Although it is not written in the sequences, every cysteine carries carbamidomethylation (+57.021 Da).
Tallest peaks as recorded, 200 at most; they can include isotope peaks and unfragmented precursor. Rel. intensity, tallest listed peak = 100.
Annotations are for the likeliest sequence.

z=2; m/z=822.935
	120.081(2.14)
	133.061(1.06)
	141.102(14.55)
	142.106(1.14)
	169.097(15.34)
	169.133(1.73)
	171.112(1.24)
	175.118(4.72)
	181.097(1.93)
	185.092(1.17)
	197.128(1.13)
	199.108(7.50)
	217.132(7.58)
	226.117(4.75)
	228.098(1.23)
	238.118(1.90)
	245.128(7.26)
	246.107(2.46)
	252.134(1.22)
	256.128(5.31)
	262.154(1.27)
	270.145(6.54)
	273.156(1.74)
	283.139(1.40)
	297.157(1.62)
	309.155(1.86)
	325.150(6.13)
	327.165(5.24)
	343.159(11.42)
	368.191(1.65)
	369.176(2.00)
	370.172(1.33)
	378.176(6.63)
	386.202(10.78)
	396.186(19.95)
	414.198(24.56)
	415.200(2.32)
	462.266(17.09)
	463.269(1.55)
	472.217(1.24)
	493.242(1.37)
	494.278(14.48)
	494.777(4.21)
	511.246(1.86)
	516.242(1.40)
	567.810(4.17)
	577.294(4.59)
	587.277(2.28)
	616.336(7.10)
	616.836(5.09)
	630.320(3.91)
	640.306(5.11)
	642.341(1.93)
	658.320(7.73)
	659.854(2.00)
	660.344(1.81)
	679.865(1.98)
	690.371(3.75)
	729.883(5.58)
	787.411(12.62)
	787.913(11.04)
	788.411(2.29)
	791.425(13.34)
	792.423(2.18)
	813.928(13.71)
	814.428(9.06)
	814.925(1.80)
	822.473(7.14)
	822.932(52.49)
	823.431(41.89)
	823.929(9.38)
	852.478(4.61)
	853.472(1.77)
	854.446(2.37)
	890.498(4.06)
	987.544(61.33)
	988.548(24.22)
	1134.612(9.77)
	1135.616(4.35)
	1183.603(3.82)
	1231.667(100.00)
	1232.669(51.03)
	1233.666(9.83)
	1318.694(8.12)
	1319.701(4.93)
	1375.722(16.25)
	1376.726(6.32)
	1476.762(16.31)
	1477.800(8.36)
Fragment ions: 175.118: y1+, 262.154: y2+, 462.266: y4+, 577.294: y5+, 690.371: y6+, 791.425: y7+, 890.498: y8+, 987.544: y9+, 494.278: y9++, 1134.612: y10+, 567.810: y10++, 1231.667: y11+, 616.336: y11++, 1318.694: y12+, 659.854: y12++, 1375.722: y13+, 1476.762: y14+, 787.411: y15++, 169.097: b2+, 270.145: b3+, 327.165: b4+, 414.198: b5+, 511.246: b6+, 658.320: b7+, 854.446: b9+, 1183.603: b12+, 245.128: y2-NH3+, 729.883: y14-H2O++, 252.134: b3-H2O+, 309.155: b4-H2O+, 396.186: b5-H2O+, 493.242: b6-H2O+, 640.306: b7-H2O+, 141.102: a2+, 386.202: a5+, 630.320: a7+, 813.928: precursor-H2O++, 822.932: precursor++, 169.133: int PV-CO, 171.112: int PT-CO, 181.097: int PT-H2O, 185.092: int SP, 197.128: int PV, 199.108: int PT, 228.098: int TGS-H2O, 238.118: int PTG-H2O, 246.107: int TGS, 256.128: int PTG, 343.159: int PTGS, 587.277: int PTGSPF, 120.081: imm. F, 142.106: a2+ M+1, 415.200: b5+ M+1, 463.269: y4+ M+1, 494.777: y9++ M+1, 616.836: y11++ M+1, 787.913: y15++ M+1, 788.411: y15++ M+2, 792.423: y7+ M+1, 814.428: precursor-H2O++ M+1, 814.925: precursor-H2O++ M+2, 823.431: precursor++ M+1, 823.929: precursor++ M+2, 988.548: y9+ M+1, 1135.616: y10+ M+1, 1232.669: y11+ M+1, 1233.666: y11+ M+2, 1319.701: y12+ M+1, 1376.726: y13+ M+1
Putative peptide: APTGSPFPVTLDSLSR
Estimated confidence: 0.99
Mods: none
Elemental formula: C73H117N19O24
Theoretical neutral mass: 1643.8519 Da
Bond coverage: 14 of 15
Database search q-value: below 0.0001
Source protein: Dolichyl-diphosphooligosaccharide--protein glycosyltransferase subunit 2 (NEZAVI_LOCUS12781, A0A9P0HLS2)
Residues: 300-315
Measured neutral mass: 1643.855 Da
Residues whose order the peaks leave open: S13-L14

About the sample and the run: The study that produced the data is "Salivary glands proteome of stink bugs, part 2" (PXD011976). The biological material was derived from Nezara viridula. enzyme=trypsin. The spectra were recorded on Q Exactive Plus.